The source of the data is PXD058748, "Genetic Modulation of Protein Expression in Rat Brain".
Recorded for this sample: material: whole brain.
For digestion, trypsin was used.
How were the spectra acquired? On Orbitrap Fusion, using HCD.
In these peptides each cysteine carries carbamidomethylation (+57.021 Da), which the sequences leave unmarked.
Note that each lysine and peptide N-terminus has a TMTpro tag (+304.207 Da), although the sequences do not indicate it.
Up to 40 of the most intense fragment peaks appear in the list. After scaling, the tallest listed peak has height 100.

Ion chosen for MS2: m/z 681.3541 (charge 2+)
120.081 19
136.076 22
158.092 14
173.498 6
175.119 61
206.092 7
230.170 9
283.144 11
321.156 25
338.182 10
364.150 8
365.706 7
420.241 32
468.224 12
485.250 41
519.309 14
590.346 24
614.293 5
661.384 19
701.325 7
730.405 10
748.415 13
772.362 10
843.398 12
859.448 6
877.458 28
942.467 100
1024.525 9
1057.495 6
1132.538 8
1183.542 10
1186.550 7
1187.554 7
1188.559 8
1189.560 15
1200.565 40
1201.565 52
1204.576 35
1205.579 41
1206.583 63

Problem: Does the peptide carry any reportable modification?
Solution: Modifications to report: none.

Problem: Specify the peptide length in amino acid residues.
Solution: The peptide is 9 residues long.

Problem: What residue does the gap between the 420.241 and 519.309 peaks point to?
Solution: They sit 99.068 apart, and that matches valine (V) (residue mass 99.068).

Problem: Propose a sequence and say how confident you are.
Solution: DVAASEFYR
Match probability: 0.99
Alternative assignments: -

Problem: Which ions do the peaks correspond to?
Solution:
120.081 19 imm F
136.076 22 imm Y
158.092 14 y1-NH3
173.498 6 n/a
175.119 61 y1
206.092 7 n/a
230.170 9 n/a
283.144 11 n/a
321.156 25 y2-NH3
338.182 10 y2
364.150 8 internal-SEF
365.706 7 n/a
420.241 32 b1
468.224 12 y3-NH3
485.250 41 y3
519.309 14 b2
590.346 24 b3
614.293 5 y4
661.384 19 b4
701.325 7 y5
730.405 10 b5-H2O
748.415 13 b5
772.362 10 y6
843.398 12 y7
859.448 6 b6-H2O
877.458 28 b6
942.467 100 y8
1024.525 9 b7
1057.495 6 n/a
1132.538 8 n/a
1183.542 10 n/a
1186.550 7 n/a
1187.554 7 n/a
1188.559 8 n/a
1189.560 15 n/a
1200.565 40 n/a
1201.565 52 n/a
1204.576 35 n/a
1205.579 41 n/a
1206.583 63 n/a

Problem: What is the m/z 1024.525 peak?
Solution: The signal at m/z 1024.525 corresponds to b7, namely the first 7 residues (DVAASEF), charge 1+.

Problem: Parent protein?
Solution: Gamma-enolase (Eno2, P07323), residues 245 to 253; it is shared, with other genes numbering 5.

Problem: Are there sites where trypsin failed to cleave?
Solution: Missed cleavages: none.